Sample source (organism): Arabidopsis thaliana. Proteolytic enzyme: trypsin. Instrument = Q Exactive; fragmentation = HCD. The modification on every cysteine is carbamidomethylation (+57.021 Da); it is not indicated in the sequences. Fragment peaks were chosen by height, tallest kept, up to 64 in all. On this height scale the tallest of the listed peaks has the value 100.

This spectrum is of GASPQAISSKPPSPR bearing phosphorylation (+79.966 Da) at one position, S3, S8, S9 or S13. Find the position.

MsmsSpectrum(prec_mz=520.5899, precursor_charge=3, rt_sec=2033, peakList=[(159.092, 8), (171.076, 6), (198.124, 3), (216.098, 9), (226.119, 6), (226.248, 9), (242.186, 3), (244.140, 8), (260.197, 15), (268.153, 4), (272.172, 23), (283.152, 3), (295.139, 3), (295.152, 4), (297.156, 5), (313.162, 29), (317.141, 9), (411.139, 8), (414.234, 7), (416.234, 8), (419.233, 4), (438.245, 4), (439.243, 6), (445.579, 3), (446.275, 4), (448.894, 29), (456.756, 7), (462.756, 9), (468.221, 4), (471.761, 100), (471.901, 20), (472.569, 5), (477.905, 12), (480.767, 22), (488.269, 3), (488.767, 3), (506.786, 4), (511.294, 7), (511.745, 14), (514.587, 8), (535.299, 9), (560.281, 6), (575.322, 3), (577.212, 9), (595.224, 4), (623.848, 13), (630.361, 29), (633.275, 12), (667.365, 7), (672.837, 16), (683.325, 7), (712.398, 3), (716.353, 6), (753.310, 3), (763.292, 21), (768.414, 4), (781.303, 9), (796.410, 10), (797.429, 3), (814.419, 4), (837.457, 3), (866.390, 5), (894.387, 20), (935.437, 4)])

Modification site S13, peptide GASPQAISSKPPS[+79.9663]PR. Judged by y(5)^2 at 317.141 and y(5) at 633.275, the fit is to S13 and not to S9. There is a fit between y(5)^2 at 317.141 and y(5) at 633.275 and S13, and none between y(5)^2 at 317.141 and y(5) at 633.275 and S8. The modification must be on S13, not on S3, to fit y(5)^2 at 317.141, y(5) at 633.275 and y(12)^2 at 672.837.

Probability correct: 0.99
Annotation: 216.098 is b(3); 268.153 is y(5)-H3PO4^2; 272.172 is y(2); 295.139 is b(4)-H2O; 297.156 is internal PQA; 317.141 is y(5)^2; 419.233 is y(8)-H3PO4^2; 438.245 is y(4)-H3PO4; 448.894 is y(12)^3; 468.221 is y(8)^2; 477.905 is y(13)^3; 511.294 is y(10)-H3PO4^2; 514.587 is precursor-H2O^3; 535.299 is y(5)-H3PO4; 560.281 is y(10)^2; 575.322 is y(11)-H3PO4^2; 623.848 is y(12)-H3PO4^2; 633.275 is y(5); 667.365 is y(13)-H3PO4^2; 672.837 is y(12)^2; 716.353 is y(13)^2; 837.457 is y(8)-H3PO4; 935.437 is y(8)